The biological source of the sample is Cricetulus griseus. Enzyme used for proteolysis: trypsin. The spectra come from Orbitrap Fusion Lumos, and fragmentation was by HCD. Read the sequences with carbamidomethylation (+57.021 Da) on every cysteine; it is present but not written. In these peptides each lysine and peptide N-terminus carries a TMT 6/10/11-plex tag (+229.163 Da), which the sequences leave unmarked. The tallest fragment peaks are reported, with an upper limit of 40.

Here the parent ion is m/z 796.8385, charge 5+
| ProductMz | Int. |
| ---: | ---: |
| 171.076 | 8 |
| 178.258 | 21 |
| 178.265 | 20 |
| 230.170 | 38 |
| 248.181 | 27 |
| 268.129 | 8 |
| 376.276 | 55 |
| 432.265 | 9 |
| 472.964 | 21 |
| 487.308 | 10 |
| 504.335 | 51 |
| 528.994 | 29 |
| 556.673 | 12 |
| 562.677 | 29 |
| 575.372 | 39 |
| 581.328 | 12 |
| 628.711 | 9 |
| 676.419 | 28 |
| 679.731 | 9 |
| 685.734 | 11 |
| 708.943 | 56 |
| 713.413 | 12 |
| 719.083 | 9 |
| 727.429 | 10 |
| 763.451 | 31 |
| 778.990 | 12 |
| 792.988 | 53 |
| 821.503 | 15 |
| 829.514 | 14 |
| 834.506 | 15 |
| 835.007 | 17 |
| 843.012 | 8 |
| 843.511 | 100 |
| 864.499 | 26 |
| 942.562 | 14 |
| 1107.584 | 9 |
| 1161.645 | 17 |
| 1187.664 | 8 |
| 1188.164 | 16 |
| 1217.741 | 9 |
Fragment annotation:
ion	m/z
tag ion	230.170
y1	376.276
b6 3+	472.964
y2-NH3	487.308
y2	504.335
b8 3+	528.994
b9 3+	562.677
y3	575.372
b11 3+	628.711
y4	676.419
b6 2+	708.943
y5	763.451
b8 2+	792.988
b9-H2O 2+	834.506
b9-H2O 2+ isotope	835.007
b9 2+	843.511
y6	864.499
b11 2+	942.562
y9	1107.584
b16 2+	1187.664
b16 2+ isotope	1188.164
Sequences that fit:
1. KKQETNPATPTSTTSNILASDGGETSTAQK [probable]
Elemental formula: C157[13C]16H291N41[15N]4O60; Calculated mass: 3979.1521 Da; Explained intensity: 73%; From protein: Interferon-activable protein 204 isoform X2 (LOC100758550, A0A9J7G2X0); Location: 97-126; Organism: Cricetulus griseus; Observed mass: 3979.156 Da